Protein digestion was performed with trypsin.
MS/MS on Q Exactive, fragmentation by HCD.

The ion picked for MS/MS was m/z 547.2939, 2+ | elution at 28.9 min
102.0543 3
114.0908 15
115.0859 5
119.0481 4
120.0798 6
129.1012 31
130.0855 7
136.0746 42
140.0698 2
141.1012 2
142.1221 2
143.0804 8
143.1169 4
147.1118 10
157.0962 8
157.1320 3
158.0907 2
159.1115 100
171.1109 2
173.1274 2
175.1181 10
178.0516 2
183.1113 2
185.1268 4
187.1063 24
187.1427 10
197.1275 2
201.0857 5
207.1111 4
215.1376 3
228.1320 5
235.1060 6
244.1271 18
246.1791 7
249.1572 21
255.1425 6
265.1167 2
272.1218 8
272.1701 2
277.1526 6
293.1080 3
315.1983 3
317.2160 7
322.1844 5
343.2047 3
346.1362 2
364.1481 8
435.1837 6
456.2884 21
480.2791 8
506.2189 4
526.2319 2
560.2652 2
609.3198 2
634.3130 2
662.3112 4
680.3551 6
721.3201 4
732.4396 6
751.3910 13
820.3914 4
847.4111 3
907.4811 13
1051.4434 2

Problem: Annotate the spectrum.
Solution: 147.11 (y_1); 246.18 (y_2); 317.22 (y_3); 480.28 (y_4); 609.32 (y_5); 680.36 (y_6); 751.39 (y_7); 907.48 (y_9); 187.11 (b_2); 244.13 (b_3); 129.10 (y_1-H2O); 130.09 (y_1-NH3); 159.11 (a_2); 115.09 (internal AA-CO); 143.08 (internal AA); 143.12 (internal VA-CO); 157.10 (internal VG); 171.11 (internal VA); 201.09 (internal AE); 207.11 (internal YA-CO); 228.13 (internal GVA); 235.11 (internal YA); 272.12 (internal AAE); 346.14 (internal AEY-H2O); 364.15 (internal AEY); 435.18 (internal AAEY); 102.05 (Imm-E); 136.07 (Imm-Y)

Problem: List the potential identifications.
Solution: SVGVAAEYAVK (firm)

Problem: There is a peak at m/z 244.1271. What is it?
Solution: The peak at m/z 244.1271 comes from b_3, that is, the first 3 residues (SVG), charge 1+.

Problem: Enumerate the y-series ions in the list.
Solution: y1, y2, y3, y4, y5, y6, y7 and y9.